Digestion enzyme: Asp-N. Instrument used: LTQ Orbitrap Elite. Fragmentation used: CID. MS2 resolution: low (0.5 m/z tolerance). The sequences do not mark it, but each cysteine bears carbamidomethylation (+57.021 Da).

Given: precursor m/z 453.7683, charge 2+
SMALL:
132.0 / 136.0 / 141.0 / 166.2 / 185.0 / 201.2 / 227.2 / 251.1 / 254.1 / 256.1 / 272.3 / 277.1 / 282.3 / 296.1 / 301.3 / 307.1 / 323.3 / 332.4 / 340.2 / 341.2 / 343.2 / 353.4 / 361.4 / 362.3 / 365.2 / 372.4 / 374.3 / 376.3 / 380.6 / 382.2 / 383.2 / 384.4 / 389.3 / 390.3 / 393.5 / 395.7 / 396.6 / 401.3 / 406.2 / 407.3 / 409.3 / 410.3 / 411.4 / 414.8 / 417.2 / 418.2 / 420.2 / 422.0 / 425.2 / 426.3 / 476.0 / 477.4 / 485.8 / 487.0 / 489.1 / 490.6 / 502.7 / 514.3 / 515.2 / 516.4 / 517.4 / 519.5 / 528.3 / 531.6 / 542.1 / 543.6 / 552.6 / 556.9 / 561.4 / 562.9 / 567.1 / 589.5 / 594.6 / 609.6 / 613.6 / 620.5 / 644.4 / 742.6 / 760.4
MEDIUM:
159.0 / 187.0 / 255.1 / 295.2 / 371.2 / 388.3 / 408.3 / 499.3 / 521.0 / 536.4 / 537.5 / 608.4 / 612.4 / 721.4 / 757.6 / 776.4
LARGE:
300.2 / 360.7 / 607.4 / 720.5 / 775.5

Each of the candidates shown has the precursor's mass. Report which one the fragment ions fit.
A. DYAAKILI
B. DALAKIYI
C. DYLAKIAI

B, peptide DALAKIYI. Ion types: b and y; matched: 4 for A, 16 for B and 6 for C.

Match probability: 0.99
Peak labels:
mz,ion
132.0,y(1) +I
295.2,y(2) +Y
408.3,y(3) +I
536.4,y(4) +K
607.4,y(5) +A
720.5,y(6) +L
360.7,y(6)^2+
187.0,b(2) +DA
300.2,b(3) +L
371.2,b(4) +A
499.3,b(5) +K
612.4,b(6) +I
775.5,b(7) +Y
282.3,b(3)-H2O
757.6,b(7)-H2O
159.0,a(2)
272.3,a(3)
372.4,b(4) iso1
537.5,y(4) iso1
608.4,y(5) iso1
613.6,b(6) iso1
721.4,y(6) iso1
776.4,b(7) iso1